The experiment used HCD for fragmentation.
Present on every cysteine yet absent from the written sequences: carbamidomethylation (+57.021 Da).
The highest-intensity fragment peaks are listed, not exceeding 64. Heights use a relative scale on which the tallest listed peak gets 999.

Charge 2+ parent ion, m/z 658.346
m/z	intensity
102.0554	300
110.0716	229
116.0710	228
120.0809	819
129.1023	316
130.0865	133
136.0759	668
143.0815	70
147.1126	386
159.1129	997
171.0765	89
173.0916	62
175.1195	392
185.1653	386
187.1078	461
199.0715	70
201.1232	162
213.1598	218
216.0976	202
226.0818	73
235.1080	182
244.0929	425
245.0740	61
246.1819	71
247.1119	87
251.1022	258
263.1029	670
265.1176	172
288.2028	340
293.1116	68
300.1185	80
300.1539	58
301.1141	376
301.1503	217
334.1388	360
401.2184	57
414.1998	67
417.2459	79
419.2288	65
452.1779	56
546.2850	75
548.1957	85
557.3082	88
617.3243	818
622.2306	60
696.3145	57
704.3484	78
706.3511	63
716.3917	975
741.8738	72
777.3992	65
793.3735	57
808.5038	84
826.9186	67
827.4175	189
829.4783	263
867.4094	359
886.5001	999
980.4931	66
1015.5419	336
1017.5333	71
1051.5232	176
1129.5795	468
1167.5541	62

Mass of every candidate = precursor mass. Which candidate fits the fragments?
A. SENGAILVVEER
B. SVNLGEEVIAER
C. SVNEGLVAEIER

SVNEGLVAEIER (C). b and y ions that find a matching peak: 1 for A, 6 for B and 11 for C.

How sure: 0.99
Fragment assignments: 102.0554 is immonium E | 159.1129 is a2 | 175.1195 is y1 | 187.1078 is b2 | 300.1539 is int. EGL | 301.1141 is int. NEG | 301.1503 is b3 | 414.1998 is int. NEGL | 417.2459 is y3 | 546.2850 is y4 | 617.3243 is y5 | 716.3917 is y6 | 829.4783 is y7 | 886.5001 is y8 | 1015.5419 is y9 | 1129.5795 is y10